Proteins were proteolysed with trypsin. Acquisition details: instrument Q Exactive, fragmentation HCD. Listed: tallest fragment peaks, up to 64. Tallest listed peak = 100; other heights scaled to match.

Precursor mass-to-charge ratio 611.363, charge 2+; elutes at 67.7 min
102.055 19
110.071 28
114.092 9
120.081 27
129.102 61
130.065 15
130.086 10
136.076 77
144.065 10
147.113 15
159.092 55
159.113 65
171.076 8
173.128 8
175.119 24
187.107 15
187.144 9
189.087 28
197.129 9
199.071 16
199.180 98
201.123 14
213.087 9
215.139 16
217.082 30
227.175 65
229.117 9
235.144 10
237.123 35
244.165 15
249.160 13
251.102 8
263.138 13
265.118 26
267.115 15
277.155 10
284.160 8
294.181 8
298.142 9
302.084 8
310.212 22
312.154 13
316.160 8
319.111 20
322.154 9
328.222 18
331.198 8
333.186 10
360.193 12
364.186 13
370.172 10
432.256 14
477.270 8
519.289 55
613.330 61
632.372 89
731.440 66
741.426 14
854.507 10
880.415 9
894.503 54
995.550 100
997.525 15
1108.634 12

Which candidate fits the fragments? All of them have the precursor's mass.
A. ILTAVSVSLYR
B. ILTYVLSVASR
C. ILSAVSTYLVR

B, i.e. ILTYVLSVASR. Ion types: b and y; matched: 6 for A, 11 for B and 4 for C.

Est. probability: 99%
Annotation:
136.08	Imm-Y
159.11	int SV-CO
173.13	int LS-CO
175.12	y1
187.11	int SV
187.14	int LT-CO
197.13	int LT-H2O
199.18	a2
201.12	int LS
215.14	int LT
227.18	b2
235.14	int YV-CO
237.12	int TY-CO
263.14	int YV
265.12	int TY
310.21	b3-H2O
316.16	y3-NH3
328.22	b3
333.19	y3
364.19	int TYV
432.26	y4
477.27	int LTYV
519.29	y5
632.37	y6
731.44	y7
894.50	y8
995.55	y9
1108.63	y10